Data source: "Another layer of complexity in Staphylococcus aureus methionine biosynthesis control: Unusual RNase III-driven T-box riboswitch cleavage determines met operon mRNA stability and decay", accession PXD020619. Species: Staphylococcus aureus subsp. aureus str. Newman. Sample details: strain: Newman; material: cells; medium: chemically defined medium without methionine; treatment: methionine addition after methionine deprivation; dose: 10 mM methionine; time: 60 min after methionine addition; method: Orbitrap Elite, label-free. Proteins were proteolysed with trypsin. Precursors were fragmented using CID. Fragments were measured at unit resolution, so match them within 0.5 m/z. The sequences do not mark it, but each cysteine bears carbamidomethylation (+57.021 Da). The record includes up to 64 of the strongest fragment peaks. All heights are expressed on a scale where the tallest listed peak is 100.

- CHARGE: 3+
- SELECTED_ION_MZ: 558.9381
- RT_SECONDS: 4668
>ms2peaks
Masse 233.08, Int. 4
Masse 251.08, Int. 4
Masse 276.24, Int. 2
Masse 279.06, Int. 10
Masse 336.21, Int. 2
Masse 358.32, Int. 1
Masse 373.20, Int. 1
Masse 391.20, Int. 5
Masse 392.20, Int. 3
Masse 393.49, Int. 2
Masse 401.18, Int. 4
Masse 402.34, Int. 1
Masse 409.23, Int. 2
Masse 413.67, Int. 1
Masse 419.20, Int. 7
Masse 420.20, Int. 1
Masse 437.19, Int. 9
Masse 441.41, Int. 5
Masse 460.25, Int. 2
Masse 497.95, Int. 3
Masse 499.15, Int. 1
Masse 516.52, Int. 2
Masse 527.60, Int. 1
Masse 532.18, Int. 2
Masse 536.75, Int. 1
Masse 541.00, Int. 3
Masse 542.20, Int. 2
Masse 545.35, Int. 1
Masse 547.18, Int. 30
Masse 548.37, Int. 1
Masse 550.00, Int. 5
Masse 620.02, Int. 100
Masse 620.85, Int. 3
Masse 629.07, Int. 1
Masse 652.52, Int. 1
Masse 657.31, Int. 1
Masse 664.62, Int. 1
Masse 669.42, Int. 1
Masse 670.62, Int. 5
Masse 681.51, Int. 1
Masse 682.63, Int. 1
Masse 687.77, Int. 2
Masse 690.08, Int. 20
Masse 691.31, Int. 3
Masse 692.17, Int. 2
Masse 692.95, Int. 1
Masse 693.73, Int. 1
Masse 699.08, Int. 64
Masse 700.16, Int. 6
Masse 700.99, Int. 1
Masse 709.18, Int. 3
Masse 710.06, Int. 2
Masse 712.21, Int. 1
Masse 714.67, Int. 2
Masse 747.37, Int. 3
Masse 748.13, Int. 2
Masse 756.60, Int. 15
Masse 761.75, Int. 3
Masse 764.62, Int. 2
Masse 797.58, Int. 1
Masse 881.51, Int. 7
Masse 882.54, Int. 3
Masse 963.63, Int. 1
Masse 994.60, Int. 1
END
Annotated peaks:
276.24,y2 +EK
881.51,y7
497.95,y8(2+) +L
620.02,y10(2+) +PF
670.62,y11(2+) +T
699.08,y12(2+) +G
756.60,y13(2+) +D
279.06,b2 +YD
437.19,b4 +GT
690.08,y12-18(2+)
419.20,b4-18
251.08,a2
420.20,b4-18+i
882.54,y7+i
Call: YDGTPFLPHEIEEK
Confidence: 0.99
Mods: none
Error: -0.7 ppm
Explained intensity: 65%
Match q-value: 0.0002
Protein match: Pyruvate flavodoxin ferredoxin oxidoreductase, alpha subunit (porA, A0A0H3K8F3)
Taxon: Staphylococcus aureus